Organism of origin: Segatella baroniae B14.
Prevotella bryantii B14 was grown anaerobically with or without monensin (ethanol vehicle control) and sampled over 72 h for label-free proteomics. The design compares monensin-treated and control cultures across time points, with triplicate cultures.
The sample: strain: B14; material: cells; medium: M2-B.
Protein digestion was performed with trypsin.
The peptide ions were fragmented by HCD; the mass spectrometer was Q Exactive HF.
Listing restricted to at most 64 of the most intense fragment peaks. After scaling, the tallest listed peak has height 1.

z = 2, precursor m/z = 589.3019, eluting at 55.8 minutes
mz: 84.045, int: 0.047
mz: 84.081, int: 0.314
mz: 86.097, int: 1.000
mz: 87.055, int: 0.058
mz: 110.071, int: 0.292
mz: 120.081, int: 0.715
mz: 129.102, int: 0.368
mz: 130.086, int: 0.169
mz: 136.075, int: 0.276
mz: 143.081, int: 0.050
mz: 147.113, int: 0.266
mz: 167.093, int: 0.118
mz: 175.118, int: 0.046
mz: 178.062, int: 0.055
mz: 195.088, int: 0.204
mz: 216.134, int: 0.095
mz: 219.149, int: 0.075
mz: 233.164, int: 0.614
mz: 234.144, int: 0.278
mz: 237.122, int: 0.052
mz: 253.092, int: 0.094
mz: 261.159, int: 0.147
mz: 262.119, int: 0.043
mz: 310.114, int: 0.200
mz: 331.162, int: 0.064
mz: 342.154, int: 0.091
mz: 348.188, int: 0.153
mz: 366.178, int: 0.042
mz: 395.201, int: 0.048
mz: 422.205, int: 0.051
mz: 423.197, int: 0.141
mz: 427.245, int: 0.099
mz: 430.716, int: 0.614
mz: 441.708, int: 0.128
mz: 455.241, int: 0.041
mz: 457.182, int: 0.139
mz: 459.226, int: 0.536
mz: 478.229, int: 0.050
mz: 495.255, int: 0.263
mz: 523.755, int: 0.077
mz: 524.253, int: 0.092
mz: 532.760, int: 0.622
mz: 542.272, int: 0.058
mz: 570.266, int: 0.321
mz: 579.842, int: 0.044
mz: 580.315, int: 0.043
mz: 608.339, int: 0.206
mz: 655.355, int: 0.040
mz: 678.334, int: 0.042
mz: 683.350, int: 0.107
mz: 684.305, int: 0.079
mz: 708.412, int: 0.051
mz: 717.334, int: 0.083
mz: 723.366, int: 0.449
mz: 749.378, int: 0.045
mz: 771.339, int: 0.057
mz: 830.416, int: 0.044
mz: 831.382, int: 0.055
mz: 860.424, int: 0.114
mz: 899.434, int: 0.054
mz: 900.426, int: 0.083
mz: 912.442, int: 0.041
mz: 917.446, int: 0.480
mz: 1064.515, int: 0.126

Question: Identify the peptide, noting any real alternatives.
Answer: IFGHDIFNSK - 0.99

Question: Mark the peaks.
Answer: K-NH3 immonium 84.081, L/I immonium 86.097, N immonium 87.055, H immonium 110.071, F immonium 120.081, y1-H2O 129.102, y1-NH3 130.086, y1 147.113, int GH-CO 167.093, int GH 195.088, y2-H2O 216.134, a2 233.164, y2 234.144, int HD 253.092, b2 261.159, int FN 262.119, int GHD 310.114, y3-NH3 331.162, int FGH 342.154, y3 348.188, int HDI 366.178, y7-NH3 2+ 422.205, int GHDI 423.197, a4 427.245, y7 2+ 430.716, b4 455.241, int FGHD 457.182, y8 2+ 459.226, y4-NH3 478.229, y4 495.255, y9-H2O 2+ 523.755, y9-NH3 2+ 524.253, y9 2+ 532.760, a5 542.272, b5 570.266, y5 608.339, a6 655.355, b6 683.350, y6 723.366, b7 830.416, y7 860.424, y8-H2O 899.434, y8-NH3 900.426, y8 917.446, y9 1064.515

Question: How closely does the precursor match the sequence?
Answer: Calc. m/z 589.3037, error -3.0 ppm.

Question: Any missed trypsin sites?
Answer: None present.

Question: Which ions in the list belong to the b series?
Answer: b2, b4, b5, b6 and b7.